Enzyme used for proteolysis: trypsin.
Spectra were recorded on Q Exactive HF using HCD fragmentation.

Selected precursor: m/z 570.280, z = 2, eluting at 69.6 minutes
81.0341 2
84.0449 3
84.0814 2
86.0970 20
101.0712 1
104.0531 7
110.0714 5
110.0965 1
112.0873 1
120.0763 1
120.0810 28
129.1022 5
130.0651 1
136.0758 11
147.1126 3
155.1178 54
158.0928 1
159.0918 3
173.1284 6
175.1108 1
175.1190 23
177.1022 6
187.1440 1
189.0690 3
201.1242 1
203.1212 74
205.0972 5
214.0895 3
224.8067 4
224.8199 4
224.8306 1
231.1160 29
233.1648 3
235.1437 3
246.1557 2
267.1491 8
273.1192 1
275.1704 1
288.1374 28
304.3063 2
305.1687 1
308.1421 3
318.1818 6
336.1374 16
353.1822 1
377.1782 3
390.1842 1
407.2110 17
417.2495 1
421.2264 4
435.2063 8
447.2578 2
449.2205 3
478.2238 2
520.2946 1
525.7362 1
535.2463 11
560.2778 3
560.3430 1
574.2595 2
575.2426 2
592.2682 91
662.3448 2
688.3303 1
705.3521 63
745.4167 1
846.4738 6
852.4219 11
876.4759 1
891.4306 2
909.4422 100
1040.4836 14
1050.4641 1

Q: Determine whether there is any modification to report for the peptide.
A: Modifications to report: none.

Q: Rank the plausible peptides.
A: VMGFIGGTSDR (firm)

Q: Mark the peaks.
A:
86.0970 L/I immonium
104.0531 M immonium
112.0873 R-NH3 immonium
120.0810 F immonium
158.0928 y1-NH3+
175.1190 y1+
177.1022 internal GF-CO
189.0690 internal MG
203.1212 a2+
205.0972 internal GF
231.1160 b2+
273.1192 y2-NH3+
288.1374 b3+
318.1818 internal GFI
336.1374 internal MGF
353.1822 y7++
377.1782 y3+
407.2110 a4+
435.2063 b4+
449.2205 internal MGFI
478.2238 y4+
535.2463 y5+
574.2595 y6-H2O+
575.2426 y6-NH3+
592.2682 y6+
688.3303 y7-NH3+
705.3521 y7+
852.4219 y8+
891.4306 y9-H2O+
909.4422 y9+
1040.4836 y10+

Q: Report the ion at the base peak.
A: Assignment for m/z 909.4422: y9+, i.e. the last 9 residues (GFIGGTSDR), charge 1+.